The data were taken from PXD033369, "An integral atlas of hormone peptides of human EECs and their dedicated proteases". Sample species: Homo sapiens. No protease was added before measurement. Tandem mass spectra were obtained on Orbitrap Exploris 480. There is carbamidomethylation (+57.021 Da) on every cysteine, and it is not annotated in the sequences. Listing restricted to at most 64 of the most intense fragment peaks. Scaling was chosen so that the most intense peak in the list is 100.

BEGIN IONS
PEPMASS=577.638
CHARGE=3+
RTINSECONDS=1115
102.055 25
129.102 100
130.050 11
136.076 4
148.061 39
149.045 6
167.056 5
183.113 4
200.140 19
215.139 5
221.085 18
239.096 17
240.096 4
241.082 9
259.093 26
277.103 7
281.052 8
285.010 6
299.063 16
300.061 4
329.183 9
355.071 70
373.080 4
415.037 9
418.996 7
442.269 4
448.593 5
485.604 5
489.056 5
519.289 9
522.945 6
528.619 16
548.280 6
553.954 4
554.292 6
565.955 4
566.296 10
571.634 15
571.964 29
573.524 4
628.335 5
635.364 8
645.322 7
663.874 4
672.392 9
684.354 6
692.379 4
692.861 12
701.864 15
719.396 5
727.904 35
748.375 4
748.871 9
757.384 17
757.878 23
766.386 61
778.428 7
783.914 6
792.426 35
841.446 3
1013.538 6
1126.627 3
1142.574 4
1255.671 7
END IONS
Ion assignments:
m/z 766.39: y13^2
m/z 148.06: y1
m/z 792.43: b14^2
m/z 727.90: b13^2
m/z 571.96: prec-17^3
m/z 259.09: y2-18
m/z 102.06: Imm-E
m/z 757.88: y13-17^2
m/z 200.14: b2
m/z 757.38: y13-18^2
m/z 571.63: prec-18^3
m/z 701.86: y12^2
m/z 692.86: y12-18^2
m/z 130.05: y1-18
m/z 329.18: b3
m/z 635.36: b11^2
m/z 645.32: y11^2
m/z 277.10: y2
m/z 554.29: y14^3+i
m/z 783.91: b14-17^2
m/z 215.14: int LT
m/z 719.40: b13-17^2
m/z 442.27: b4
m/z 183.11: b2-17
m/z 663.87: b12^2
m/z 553.95: y14^3
Putative peptide: AKELTAEKRLEGQEE (confidence 99%)
Modifications: none
Chemical formula: C72H123N21O28
Share of listed intensity explained: 50%
Cleavages seen: 8 of 14
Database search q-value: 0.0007
Protein: Chromogranin-A (CHGA, P10645)
Organism: Homo sapiens